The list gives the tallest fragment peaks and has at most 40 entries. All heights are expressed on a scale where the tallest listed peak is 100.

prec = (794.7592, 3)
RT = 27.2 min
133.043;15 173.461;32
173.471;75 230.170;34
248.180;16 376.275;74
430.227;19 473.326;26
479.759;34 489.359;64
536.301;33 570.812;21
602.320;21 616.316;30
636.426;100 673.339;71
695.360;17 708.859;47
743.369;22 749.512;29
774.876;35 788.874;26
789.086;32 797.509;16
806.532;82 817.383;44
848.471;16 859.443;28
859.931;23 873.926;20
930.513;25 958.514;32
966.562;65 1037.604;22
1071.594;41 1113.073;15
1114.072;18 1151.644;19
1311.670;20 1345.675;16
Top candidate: (+229.16)-RDETGAVLC(+57.02)NAC(+57.02)GLFLK(+229.16) [0.99]
Modifications: a TMT 6/10/11-plex tag on the N-terminus, carbamidomethylation on C9, carbamidomethylation on C12 and a TMT 6/10/11-plex tag on K17 | Chemical formula: C97[13C]8H174N26[15N]2O30S2 | Precursor mass error: -1.8 ppm | Intensity explained: 74% | Backbone bonds with an ion: 11 of 16 | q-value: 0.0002 | Source protein: Putative GATA zinc finger protein (CTHT_0039030, G0S3V6) | Species: Chaetomium thermophilum | Order not shown by the fragments: R1-A6
Explained peaks:
133.04,imm C(cam)
230.17,tag ion
376.28,y(1)
430.23,b(6)++
479.76,b(7)++
489.36,y(2)
536.30,b(8)++
616.32,b(9)++
636.43,y(3)
673.34,b(10)++
708.86,b(11)++
749.51,y(4)
788.87,b(12)++
789.09,parent-NH3+++
806.53,y(5)
817.38,b(13)++
859.44,b(6)
873.93,b(14)++
930.51,a(7)
958.51,b(7)
966.56,y(6)
1037.60,y(7)
1071.59,b(8)
1151.64,y(8)
1311.67,y(9)
1345.68,b(10)

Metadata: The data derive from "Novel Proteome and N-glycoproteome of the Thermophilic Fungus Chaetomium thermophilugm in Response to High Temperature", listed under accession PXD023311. The sample was prepared from Thermochaetoides thermophila. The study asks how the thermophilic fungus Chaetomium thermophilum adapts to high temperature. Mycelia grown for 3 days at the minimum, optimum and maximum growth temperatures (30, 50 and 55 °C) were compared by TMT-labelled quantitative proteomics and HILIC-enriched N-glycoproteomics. Experimental condition: strain: CGMCC 3.17990; material: mycelium; medium: CCM medium; time: 3 days growth; temperature: 30, 50 and 55 °C mixed in one TMT set; fraction: 15. Enzyme used for proteolysis: trypsin. Fragmentation: HCD; instrument: Q Exactive Plus.